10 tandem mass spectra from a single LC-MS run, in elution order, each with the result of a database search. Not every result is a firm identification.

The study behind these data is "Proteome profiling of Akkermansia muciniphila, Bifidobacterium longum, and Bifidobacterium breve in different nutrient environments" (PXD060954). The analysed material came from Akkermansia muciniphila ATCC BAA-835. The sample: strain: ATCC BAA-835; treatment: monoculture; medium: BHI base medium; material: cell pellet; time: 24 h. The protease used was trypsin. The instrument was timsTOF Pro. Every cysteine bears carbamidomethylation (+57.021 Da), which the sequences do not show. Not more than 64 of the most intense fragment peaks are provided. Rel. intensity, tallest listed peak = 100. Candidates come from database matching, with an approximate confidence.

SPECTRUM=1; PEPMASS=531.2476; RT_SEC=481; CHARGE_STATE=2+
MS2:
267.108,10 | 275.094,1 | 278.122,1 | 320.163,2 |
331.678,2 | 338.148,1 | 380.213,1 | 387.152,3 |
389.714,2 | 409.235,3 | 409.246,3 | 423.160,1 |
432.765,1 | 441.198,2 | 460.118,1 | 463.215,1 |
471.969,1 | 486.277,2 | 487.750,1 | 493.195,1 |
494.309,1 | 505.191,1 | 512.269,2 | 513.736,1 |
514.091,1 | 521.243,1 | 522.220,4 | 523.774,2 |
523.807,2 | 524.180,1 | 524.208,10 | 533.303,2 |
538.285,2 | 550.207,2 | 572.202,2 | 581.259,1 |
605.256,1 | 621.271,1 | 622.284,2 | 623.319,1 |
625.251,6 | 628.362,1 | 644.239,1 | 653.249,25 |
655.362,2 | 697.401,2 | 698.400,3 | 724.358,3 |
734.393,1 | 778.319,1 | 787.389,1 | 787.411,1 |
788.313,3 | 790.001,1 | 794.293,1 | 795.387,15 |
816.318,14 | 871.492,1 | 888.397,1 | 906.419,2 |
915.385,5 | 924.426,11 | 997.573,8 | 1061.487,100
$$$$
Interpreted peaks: no ion series assigned
Candidate sequences: unassigned

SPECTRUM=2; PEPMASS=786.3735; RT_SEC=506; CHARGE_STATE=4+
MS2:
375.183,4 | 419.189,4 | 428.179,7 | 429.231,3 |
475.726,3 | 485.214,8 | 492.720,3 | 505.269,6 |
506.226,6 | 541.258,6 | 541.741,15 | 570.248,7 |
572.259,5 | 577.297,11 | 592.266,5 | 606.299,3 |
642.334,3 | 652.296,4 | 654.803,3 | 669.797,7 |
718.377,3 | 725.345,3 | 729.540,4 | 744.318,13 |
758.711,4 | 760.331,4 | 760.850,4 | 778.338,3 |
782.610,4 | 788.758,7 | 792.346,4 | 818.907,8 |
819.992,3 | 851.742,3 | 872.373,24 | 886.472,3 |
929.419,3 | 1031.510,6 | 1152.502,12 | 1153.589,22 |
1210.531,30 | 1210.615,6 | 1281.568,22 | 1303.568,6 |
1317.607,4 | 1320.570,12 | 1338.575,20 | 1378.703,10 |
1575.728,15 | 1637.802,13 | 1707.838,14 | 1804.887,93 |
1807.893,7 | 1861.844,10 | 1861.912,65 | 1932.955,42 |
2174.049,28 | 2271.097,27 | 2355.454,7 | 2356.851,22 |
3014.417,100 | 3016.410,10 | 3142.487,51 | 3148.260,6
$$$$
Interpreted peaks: no ion series assigned
Candidate sequences: none found

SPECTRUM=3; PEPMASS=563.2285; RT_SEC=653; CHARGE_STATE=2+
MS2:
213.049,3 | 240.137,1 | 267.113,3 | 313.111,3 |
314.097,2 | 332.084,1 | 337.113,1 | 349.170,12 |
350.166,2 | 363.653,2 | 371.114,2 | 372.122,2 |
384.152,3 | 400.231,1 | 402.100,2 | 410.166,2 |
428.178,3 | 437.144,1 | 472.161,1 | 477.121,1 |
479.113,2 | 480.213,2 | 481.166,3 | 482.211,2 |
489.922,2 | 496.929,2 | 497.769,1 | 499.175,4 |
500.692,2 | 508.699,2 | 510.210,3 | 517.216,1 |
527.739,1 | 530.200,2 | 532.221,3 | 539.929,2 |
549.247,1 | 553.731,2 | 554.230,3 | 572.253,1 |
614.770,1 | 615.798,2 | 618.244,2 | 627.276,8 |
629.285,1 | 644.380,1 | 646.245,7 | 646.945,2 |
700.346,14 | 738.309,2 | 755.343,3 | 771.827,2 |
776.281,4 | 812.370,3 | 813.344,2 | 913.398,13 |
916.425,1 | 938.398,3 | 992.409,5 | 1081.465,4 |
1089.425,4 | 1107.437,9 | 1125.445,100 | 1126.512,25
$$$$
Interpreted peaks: no ion series assigned
Candidate sequences: no reliable match

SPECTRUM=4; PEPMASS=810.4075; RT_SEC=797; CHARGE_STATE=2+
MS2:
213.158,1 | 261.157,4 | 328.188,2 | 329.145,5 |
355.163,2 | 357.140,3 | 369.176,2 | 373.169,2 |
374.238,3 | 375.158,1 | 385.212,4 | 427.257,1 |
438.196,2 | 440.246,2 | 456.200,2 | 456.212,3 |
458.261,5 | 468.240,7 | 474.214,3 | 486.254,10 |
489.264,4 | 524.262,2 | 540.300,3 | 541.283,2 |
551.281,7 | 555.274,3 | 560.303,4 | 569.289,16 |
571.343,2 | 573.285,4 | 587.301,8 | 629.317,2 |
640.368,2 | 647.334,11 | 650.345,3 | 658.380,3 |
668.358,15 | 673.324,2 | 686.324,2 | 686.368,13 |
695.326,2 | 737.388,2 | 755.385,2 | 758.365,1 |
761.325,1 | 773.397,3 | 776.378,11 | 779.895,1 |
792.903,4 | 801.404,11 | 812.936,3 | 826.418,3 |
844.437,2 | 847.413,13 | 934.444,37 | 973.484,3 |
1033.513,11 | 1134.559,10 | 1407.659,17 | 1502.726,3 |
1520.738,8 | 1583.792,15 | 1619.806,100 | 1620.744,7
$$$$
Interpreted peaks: no ion series assigned
Candidate sequences: unassigned

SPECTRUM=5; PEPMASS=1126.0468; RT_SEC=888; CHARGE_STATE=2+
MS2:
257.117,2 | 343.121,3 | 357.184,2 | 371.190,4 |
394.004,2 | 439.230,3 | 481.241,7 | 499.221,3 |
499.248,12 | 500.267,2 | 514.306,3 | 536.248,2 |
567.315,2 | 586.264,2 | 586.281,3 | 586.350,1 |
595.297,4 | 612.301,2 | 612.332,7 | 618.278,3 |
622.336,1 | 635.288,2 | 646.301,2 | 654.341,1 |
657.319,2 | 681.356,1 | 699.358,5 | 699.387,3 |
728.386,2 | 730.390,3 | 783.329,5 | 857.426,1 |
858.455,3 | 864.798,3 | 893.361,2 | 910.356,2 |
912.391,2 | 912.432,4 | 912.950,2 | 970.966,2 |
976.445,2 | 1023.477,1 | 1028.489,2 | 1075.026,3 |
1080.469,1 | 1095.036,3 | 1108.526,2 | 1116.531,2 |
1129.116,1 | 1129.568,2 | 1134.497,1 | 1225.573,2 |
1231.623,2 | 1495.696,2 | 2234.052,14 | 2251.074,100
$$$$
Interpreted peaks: no ion series assigned
Candidate sequences: no confident match

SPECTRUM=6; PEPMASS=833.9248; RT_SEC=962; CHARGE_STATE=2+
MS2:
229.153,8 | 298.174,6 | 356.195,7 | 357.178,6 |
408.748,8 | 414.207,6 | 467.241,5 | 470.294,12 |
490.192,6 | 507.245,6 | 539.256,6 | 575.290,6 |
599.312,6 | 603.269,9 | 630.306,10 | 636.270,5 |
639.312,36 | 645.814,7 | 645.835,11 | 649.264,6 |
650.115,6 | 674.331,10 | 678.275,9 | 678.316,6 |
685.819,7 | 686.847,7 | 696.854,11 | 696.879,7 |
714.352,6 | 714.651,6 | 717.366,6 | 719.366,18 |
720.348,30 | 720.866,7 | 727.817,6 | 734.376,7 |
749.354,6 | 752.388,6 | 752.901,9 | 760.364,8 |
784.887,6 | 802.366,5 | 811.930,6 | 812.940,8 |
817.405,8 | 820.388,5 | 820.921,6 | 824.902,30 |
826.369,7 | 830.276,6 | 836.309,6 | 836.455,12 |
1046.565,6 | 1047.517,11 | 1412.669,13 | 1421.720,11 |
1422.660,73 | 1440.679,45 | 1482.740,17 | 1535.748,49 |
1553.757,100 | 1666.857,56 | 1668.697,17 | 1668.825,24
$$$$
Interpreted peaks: no ion series assigned
Candidate sequences: not identified

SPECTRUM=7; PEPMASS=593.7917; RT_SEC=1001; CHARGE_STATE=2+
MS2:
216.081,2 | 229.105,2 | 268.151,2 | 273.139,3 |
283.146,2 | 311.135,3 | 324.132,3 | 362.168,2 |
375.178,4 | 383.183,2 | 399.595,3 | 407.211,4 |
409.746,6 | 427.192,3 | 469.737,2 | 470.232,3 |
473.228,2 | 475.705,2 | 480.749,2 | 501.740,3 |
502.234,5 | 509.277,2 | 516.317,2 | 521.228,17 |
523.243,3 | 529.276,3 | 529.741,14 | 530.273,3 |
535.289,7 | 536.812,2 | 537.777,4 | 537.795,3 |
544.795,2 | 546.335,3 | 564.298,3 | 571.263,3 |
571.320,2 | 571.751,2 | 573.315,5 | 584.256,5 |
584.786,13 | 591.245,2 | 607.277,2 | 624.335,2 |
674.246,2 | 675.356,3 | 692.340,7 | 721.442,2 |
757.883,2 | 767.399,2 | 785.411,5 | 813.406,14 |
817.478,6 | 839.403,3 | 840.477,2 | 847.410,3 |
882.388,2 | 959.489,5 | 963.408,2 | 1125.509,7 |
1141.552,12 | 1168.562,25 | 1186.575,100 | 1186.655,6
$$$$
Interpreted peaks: no ion series assigned
Candidate sequences: none found

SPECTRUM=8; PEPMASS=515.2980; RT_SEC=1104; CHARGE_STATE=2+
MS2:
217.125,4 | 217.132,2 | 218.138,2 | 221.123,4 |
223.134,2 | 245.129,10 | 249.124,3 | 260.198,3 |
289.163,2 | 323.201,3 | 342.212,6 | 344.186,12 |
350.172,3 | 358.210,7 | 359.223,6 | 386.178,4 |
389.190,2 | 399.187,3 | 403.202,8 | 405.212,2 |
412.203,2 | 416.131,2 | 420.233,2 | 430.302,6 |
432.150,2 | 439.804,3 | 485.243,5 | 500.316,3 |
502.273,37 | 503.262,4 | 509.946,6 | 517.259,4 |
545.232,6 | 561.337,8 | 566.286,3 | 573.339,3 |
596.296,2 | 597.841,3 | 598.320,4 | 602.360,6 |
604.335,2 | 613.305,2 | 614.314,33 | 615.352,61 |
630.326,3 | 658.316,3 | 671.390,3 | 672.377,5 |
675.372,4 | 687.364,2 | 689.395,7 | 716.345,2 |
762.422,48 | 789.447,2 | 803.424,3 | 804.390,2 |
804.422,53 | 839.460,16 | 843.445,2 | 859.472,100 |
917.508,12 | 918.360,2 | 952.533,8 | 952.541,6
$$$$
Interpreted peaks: y2 = 289.163, y3 = 403.202, y4 = 502.273, y5 = 615.352, y6 = 762.422, y7 = 859.472, y3-NH3 = 386.178, y4-NH3 = 485.243, y5-NH3 = 598.320, int PF-CO = 217.132, int PF = 245.129, int IPF = 358.210
Candidate sequences:
#1 GIPFIVNNR, high
Likely interfering peptide: TFTLELPKPPSGEK [z=3] - b2 = 249.124, b3 = 350.172, y5 = 517.259, y6 = 614.314, y8 = 839.460, y9 = 952.541

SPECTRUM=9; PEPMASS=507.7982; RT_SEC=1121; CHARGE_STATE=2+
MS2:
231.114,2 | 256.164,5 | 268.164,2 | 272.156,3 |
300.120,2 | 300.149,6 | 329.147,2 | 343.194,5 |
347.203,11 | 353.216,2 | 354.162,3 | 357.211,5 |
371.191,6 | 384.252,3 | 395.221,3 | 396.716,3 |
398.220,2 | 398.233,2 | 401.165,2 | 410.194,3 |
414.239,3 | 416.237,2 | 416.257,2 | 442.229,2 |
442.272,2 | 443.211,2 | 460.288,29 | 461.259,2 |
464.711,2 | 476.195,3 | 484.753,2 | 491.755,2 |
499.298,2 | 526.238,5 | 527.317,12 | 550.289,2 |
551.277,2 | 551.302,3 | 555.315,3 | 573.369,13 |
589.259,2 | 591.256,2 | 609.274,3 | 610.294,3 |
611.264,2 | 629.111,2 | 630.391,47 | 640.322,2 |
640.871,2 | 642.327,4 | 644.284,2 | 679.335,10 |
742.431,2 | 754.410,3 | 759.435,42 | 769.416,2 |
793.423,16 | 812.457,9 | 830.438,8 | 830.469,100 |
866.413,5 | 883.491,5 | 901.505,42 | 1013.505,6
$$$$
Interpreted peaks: no ion series assigned
Candidate sequences: no reliable match

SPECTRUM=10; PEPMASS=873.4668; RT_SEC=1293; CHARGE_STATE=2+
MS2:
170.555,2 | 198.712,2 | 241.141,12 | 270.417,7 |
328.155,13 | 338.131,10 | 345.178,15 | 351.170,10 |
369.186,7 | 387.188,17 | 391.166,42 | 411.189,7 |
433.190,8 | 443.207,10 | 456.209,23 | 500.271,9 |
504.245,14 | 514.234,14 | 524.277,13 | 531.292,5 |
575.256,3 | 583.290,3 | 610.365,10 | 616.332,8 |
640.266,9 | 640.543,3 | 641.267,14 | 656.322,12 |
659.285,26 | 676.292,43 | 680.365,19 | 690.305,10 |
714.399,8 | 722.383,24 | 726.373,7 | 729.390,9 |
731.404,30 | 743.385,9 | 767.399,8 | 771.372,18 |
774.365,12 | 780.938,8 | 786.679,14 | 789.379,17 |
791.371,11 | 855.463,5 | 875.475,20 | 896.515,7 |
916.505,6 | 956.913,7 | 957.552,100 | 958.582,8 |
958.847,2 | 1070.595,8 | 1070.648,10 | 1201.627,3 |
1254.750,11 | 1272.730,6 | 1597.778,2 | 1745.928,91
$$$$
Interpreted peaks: no ion series assigned
Candidate sequences: no reliable match